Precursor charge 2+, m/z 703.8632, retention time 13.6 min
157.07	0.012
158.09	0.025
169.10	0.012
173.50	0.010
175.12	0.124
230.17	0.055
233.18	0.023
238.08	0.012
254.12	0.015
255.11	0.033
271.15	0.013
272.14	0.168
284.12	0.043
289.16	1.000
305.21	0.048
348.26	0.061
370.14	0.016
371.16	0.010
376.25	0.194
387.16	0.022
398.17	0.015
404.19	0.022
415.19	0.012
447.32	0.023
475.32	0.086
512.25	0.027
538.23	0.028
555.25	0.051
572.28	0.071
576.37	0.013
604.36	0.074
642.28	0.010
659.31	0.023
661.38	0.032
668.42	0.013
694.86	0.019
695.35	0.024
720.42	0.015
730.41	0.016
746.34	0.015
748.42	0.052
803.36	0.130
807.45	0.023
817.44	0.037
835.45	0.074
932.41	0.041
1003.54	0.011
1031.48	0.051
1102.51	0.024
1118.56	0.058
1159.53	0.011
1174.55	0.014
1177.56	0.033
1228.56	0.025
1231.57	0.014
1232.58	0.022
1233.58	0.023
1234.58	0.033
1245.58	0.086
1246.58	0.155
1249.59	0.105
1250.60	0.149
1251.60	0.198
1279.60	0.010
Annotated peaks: 289.16 = y2, 376.25 = b1, 272.14 = y2-NH3, 803.36 = y8, 175.12 = y1, 475.32 = b2, 604.36 = b3, 835.45 = b6, 572.28 = y5, 348.26 = a1, 1118.56 = b9, 748.42 = b5, 555.25 = y5-NH3, 1031.48 = y10, 305.21 = whole tag, 284.12 = internal PAD, 932.41 = y9, 817.44 = b6-H2O, 661.38 = b4, 158.09 = y1-NH3, 695.35 = precursor-NH3^2, 807.45 = a6, 447.32 = a2, 659.31 = y6, 387.16 = y3-NH3, 404.19 = y3, 694.86 = precursor-H2O^2, 730.41 = b5-H2O, 720.42 = a5, 746.34 = y7, 398.17 = internal PADN, 576.37 = a3, 271.15 = y2-H2O, 169.10 = internal PA, 1003.54 = b8, 371.16 = internal SPAD, 642.28 = y6-NH3
Candidate: [TMTpro]-AVEGSSPADNR
How sure: 0.99
Other possibilities: none
PTMs: a TMTpro tag on the N-terminus; Molecular formula: C51[13C]7H96N16[15N]2O22; Precursor error: -0.3 ppm; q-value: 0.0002; From protein: Phosphatidylinositol-3,5-bisphosphate 3-phosphatase MTMR6 (Mtmr6, A0A0G2JXT6); Location: 618-628; Taxon: Rattus norvegicus; Order not fixed by the main ion series: P7-A8

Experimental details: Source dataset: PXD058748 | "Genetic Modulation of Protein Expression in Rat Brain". The sample was taken from Rattus norvegicus. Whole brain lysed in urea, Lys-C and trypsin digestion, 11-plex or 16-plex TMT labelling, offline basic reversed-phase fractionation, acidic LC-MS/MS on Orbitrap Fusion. Sample conditions: material: whole brain. Digestion: trypsin. Mass spectrometer Orbitrap Fusion, fragmentation HCD.